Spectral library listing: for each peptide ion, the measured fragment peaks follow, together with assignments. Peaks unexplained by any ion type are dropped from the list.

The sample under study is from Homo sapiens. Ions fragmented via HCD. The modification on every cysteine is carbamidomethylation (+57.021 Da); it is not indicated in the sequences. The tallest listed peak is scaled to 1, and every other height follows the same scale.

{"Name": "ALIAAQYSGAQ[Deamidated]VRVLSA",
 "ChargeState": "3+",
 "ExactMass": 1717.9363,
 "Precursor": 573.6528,
 "moz": [115.088,136.077,143.083,157.135,185.131,185.166,200.105,213.162,256.168,271.143,298.216,369.253,494.776,576.309,631.337,631.829,640.340,675.857,676.357,711.376,711.876,767.916,768.422,773.445,844.482,901.511,988.545,1134.582,1151.608,1279.664],
 "int": [0.065,0.255,0.118,1.000,0.891,0.128,0.334,0.054,0.121,0.227,0.267,0.063,0.068,0.168,0.082,0.157,0.137,0.232,0.245,0.308,0.376,0.203,0.215,0.151,0.087,0.317,0.611,0.058,0.506,0.065],
 "assignment": ["AA-CO internal","immonium Y","AA internal","a2","b2","VL-CO internal","AQ internal","VL internal","IAA internal","AAQ internal","b3","b4","y10(2+)","y11(2+)","y12-H2O(2+)","y12-NH3(2+)","y12(2+)","y13(2+)","y13(2+) 13C","y14(2+)","y14(2+) 13C","y15(2+)","y15(2+) 13C","y7","y8","y9","y10","y11-NH3","y11","y12"]}
Conf.: 0.90